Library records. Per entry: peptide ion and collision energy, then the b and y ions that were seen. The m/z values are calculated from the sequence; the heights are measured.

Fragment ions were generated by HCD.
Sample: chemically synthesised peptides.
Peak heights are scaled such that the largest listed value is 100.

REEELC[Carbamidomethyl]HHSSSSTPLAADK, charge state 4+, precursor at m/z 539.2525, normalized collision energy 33
147.113=18 "y1"
262.140=13 "y2"
307.679=77 "y6^2"
333.177=17 "y3"
358.203=5 "y7^2"
393.505=3 "b9^3"
401.719=5 "y8^2"
404.214=63 "y4"
415.194=3 "b3"
422.516=8 "b10^3"
445.235=9 "y9^2"
451.526=5 "b11^3"
517.298=39 "y5"
544.236=8 "b4"
546.238=22 "b8^2"
589.754=17 "b9^2"
614.351=100 "y6"
633.270=17 "b10^2"
657.320=4 "b5"
676.786=19 "b11^2"
720.302=15 "b12^2"
770.826=7 "b13^2"
802.430=4 "y8"
817.351=8 "b6"
889.463=4 "y9"
954.410=16 "b7"

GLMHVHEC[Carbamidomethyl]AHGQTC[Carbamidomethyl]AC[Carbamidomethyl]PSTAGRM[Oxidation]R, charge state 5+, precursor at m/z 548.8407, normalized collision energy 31
171.113=8 "b2"
175.119=4 "y1"
297.820=13 "y8^3"
338.173=3 "b6^2"
351.164=3 "y9^3"
354.185=3 "y6^2"
397.701=6 "y7^2"
439.212=3 "b4"
446.227=100 "y8^2"
453.201=6 "b12^3"
504.555=3 "y13^3"
526.242=29 "y9^2"
561.761=28 "y10^2"
569.249=4 "y15^3"
586.758=5 "b10^2"
615.269=7 "b11^2"
641.776=14 "y11^2"
679.298=13 "b12^2"
689.285=5 "y18^3"
692.300=15 "y12^2"
729.822=9 "b13^2"
734.972=18 "y19^3"
735.973=6 "b20^3"
756.329=4 "y13^2"
767.995=7 "y20^3"
784.840=6 "y14^2"
809.837=10 "b14^2"
845.356=17 "b15^2"

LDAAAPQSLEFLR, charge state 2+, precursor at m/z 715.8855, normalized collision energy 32
175.119=6 "y1"
229.118=13 "b2"
288.203=2 "y2"
300.155=21 "b3"
371.193=11 "b4"
435.271=4 "y3"
442.230=3 "b5"
495.274=18 "y8^2"
530.793=4 "y9^2"
564.314=4 "y4"
677.398=3 "y5"
764.430=10 "y6"
892.489=7 "y7"
989.541=100 "y8"
1060.579=20 "y9"
1131.616=8 "y10"
1202.653=5 "y11"

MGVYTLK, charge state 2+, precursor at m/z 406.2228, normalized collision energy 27
147.113=7 "y1"
189.069=15 "b2"
260.197=8 "y2"
288.138=3 "b3"
312.192=1 "y5^2"
361.245=11 "y3"
451.201=1 "b4"
524.308=23 "y4"
552.249=1 "b5"
623.376=14 "y5"
680.398=100 "y6"

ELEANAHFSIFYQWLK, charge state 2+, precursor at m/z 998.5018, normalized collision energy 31
147.113=71 "y1"
243.134=9 "b2"
260.197=72 "y2"
372.177=34 "b3"
443.214=10 "b4"
446.276=100 "y3"
574.335=32 "y4"
628.294=29 "b6"
684.859=30 "y10^2"
720.377=8 "y11^2"
737.398=59 "y5"
765.353=52 "b7"
777.399=10 "y12^2"
812.917=16 "y13^2"
877.438=14 "y14^2"
884.466=75 "y6"
912.421=51 "b8"
997.551=17 "y7"
999.453=44 "b9"
1084.583=91 "y8"
1112.537=41 "b10"
1231.651=80 "y9"
1259.605=57 "b11"
1368.710=68 "y10"
1422.669=17 "b12"
1439.747=16 "y11"
1550.727=45 "b13"

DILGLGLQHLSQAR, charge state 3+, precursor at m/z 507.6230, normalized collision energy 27
175.119=1 "y1"
229.118=24 "b2"
246.156=1 "y2"
342.202=4 "b3"
356.198=1 "y6^2"
374.215=1 "y3"
399.224=4 "b4"
420.228=1 "y7^2"
461.247=5 "y4"
476.770=2 "y8^2"
505.281=23 "y9^2"
512.308=1 "b5"
561.823=13 "y10^2"
569.329=1 "b6"
574.327=4 "b11^2"
574.331=4 "y5"
590.333=74 "y11^2"
638.356=3 "b12^2"
646.875=100 "y12^2"
711.390=6 "y6"
839.448=3 "y7"
952.532=1 "y8"
1009.554=1 "y9"

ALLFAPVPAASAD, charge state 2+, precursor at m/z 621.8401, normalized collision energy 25
134.045=9 "y1"
185.128=27 "b2"
205.082=30 "y2"
292.114=13 "y3"
298.213=44 "b3"
363.151=8 "y4"
445.281=22 "b4"
516.318=39 "b5"
531.241=100 "y6"
613.371=10 "b6"
630.309=2 "y7"
712.439=34 "b7"
727.362=38 "y8"
798.399=22 "y9"
880.529=9 "b9"
945.468=7 "y10"
951.566=10 "b10"
1038.598=7 "b11"

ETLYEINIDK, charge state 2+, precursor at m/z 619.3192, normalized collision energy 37
147.113=30 "y1"
231.098=40 "b2"
262.140=100 "y2"
344.182=6 "b3"
375.224=53 "y3"
447.732=2 "y7^2"
489.267=87 "y4"
504.274=1 "y8^2"
507.245=3 "b4"
602.351=80 "y5"
636.288=1 "b5"
731.393=76 "y6"
894.457=63 "y7"
1007.541=14 "y8"
1108.589=1 "y9"

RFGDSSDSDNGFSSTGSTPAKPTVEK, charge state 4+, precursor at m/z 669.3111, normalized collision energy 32
147.113=12 "y1"
276.155=12 "y2"
282.132=1 "b5^2"
304.177=5 "b2"
361.198=4 "b3"
375.224=4 "y3"
383.162=2 "b7^2"
426.678=3 "b8^2"
435.258=21 "y8^2"
476.225=31 "b4"
484.191=2 "b9^2"
485.782=6 "y9^2"
529.298=4 "y10^2"
541.213=4 "b10^2"
557.809=25 "y11^2"
563.257=22 "b5"
569.723=34 "b11^2"
573.324=41 "y5"
608.333=33 "y12^2"
650.289=26 "b6"
651.849=47 "y13^2"
695.365=100 "y14^2"
701.419=7 "y6"
765.316=54 "b7"
768.899=16 "y15^2"
772.456=4 "y7"
797.410=20 "y16^2"
852.348=18 "b8"
854.431=7 "y17^2"
869.509=62 "y8"
911.945=3 "y18^2"
955.461=2 "y19^2"
967.375=36 "b9"
970.557=10 "y9"
1057.589=5 "y10"
1081.418=5 "b10"
1114.610=13 "y11"
1138.440=29 "b11"
1215.658=3 "y12"
1285.508=1 "b12"
1302.690=2 "y13"
1389.722=2 "y14"

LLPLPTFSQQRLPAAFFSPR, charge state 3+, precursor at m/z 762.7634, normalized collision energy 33
175.119=1 "y1"
227.175=8 "b2"
272.172=1 "y2"
324.228=5 "b3"
359.204=1 "y3"
437.312=1 "b4"
446.737=1 "y8^2"
506.272=1 "y4"
581.330=1 "y10^2"
645.359=1 "y11^2"
653.341=2 "y5"
709.389=2 "y12^2"
724.378=1 "y6"
752.905=7 "y13^2"
826.439=12 "y14^2"
876.963=11 "y15^2"
892.468=5 "y8"
925.489=100 "y16^2"
982.031=6 "y17^2"
1005.552=1 "y9"
1030.557=42 "y18^2"

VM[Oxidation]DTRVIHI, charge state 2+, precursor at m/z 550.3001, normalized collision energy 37
132.102=12 "y1"
247.111=9 "b2"
269.161=100 "y2"
310.147=20 "b5^2"
359.681=15 "b6^2"
369.735=24 "y6^2"
500.766=8 "y8^2"
619.287=27 "b5"
718.355=42 "b6"
738.462=50 "y6"
831.439=89 "b7"
853.489=52 "y7"
968.498=10 "b8"
1000.524=11 "y8"

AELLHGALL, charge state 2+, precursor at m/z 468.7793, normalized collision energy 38
132.102=100 "y1"
201.087=74 "b2"
245.186=21 "y2"
282.661=2 "b5^2"
311.171=3 "b6^2"
314.171=38 "b3"
427.255=5 "b4"
510.303=36 "y5"
564.314=19 "b5"
621.336=82 "b6"
623.388=7 "y6"
692.373=71 "b7"
736.472=7 "y7"
805.457=5 "b8"